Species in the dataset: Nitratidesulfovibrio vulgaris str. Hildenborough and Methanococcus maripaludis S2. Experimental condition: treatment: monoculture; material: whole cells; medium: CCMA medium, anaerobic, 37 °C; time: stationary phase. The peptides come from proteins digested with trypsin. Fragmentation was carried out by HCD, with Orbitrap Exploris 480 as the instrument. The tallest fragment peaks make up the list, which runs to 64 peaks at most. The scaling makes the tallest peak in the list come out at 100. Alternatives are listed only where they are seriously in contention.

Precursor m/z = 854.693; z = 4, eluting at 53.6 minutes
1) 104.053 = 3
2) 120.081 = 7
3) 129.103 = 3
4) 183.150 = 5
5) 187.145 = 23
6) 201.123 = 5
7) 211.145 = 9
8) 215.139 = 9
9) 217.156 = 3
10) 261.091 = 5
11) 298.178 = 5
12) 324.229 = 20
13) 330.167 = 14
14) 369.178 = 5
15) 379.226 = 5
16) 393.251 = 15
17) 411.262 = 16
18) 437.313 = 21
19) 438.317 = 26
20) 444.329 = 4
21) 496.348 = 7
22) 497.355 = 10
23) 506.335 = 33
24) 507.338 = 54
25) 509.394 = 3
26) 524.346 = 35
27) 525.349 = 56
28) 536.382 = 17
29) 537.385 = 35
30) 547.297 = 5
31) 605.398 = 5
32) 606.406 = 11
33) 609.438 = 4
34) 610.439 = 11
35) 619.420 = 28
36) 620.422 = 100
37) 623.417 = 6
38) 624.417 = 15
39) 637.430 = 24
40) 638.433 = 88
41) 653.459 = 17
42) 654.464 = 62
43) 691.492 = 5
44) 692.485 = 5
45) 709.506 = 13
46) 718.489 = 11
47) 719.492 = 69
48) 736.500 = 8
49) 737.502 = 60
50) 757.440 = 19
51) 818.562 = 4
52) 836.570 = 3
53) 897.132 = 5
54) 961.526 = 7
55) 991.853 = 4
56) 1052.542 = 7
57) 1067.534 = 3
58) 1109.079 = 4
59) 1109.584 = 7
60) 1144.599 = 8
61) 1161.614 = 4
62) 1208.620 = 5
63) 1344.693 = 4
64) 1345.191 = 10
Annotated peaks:
| m/z | ion |
|---|---|
| 1052.54 | y19++ |
| 1109.08 | y20++ +I |
| 1144.60 | y21++ +A |
| 1208.62 | y22++ +Q |
| 1344.69 | y25++ +SNA |
| 991.85 | y28+++ +SVV |
| 215.14 | b2+ +TL |
| 330.17 | b3+ +D |
| 129.10 | y1-H2O+ |
| 201.12 | y4-NH3++ |
| 187.15 | a2+ |
| 1109.58 | y20++ iso1 |
| 1345.19 | y25++ iso1 |
Candidates, best first: {"TLDLSVVSNAQAIADEVEKILKVSEDDDTAVK": 0.90}
Mods: none
Formula: C146H247N37O56
Monoisotopic mass: 3414.7617 Da
Taxon: Methanococcus maripaludis
Stretches of unproven order: T1-L2, S5-V7, S8-A10, A14-K32